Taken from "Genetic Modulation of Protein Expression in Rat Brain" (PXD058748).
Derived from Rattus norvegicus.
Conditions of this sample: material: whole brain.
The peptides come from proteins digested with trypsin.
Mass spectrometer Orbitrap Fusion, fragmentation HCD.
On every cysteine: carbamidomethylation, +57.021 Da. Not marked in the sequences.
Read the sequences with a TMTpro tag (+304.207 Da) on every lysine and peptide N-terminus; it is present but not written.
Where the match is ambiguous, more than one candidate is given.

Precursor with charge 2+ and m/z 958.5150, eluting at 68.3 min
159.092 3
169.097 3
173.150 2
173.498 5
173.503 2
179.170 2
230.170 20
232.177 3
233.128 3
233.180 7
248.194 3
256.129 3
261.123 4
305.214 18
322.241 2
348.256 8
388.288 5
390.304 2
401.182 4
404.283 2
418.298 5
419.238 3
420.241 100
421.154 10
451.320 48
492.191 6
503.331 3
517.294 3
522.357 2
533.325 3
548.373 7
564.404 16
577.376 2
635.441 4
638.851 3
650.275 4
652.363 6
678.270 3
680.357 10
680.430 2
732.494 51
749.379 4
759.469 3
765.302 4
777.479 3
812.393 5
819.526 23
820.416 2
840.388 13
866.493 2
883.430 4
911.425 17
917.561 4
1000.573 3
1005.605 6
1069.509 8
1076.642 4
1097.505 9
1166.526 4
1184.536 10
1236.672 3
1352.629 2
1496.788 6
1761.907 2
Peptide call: DPYCAWSPAIK
Conf.: 99%
PTMs: only the fixed ones
Formula: C76[13C]14H136N16[15N]4O23S
Monoisotopic mass: 1915.0159 Da
Precursor error: -0.2 ppm
Explained intensity: 77%
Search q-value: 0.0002
Observed mass: 1915.015 Da
Peak annotations: 451.32 (y1 +K); 564.40 (y2 +I); 635.44 (y3 +A); 732.49 (y4 +P); 819.53 (y5 +S); 1005.61 (y6 +W); 1076.64 (y7 +A); 1236.67 (y8 +C); 1496.79 (y10 +PY); 420.24 (b1 +D); 517.29 (b2 +P); 680.36 (b3 +Y); 840.39 (b4 +C); 911.43 (b5 +A); 1097.51 (b6 +W); 1184.54 (b7 +S); 1352.63 (b9 +PA); 1166.53 (b7-H2O); 652.36 (a3); 812.39 (a4); 883.43 (a5); 1069.51 (a6); 169.10 (int PA); 233.13 (int PY-CO); 256.13 (int SPA); 261.12 (int PY); 421.15 (int PYC); 492.19 (int PYCA); 678.27 (int PYCAW); 765.30 (int PYCAWS); 159.09 (W immonium); 305.21 (tag ion)